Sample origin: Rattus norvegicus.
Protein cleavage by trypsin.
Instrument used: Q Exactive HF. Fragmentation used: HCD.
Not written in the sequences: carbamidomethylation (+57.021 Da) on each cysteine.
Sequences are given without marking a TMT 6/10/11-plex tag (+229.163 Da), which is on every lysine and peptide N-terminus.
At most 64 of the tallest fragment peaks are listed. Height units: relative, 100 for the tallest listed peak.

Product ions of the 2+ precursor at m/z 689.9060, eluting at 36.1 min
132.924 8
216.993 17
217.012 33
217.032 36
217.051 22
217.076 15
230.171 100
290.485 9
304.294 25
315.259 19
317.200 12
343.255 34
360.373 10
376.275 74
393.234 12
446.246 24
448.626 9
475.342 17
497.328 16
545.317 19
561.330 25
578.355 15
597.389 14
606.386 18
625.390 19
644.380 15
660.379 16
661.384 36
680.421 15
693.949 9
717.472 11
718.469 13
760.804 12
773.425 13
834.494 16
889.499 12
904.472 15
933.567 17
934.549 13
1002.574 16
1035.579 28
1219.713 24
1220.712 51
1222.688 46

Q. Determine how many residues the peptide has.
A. It contains 8 residues.

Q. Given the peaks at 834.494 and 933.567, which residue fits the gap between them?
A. Gap of 99.073 observed, consistent with residue mass 99.068 for valine (V).

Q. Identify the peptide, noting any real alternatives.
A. SEVVEMVK
Conf.: secure
Other contenders: -

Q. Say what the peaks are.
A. 230.171 -> tag ion; 376.275 -> y1; 446.246 -> b2; 545.317 -> b3; 606.386 -> y3; 933.567 -> y6; 475.342 -> y2; 834.494 -> y5; 904.472 -> b6; 644.380 -> b4; 773.425 -> b5; 317.200 -> b1

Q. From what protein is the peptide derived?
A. Phospholipid-transporting ATPase (Atp8a1, A0A8I5ZKC1), residues 603 to 610.

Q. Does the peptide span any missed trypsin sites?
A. Zero.

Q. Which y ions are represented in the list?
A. y1, y2, y3, y5 and y6.

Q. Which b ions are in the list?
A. b1, b2, b3, b4, b5 and b6.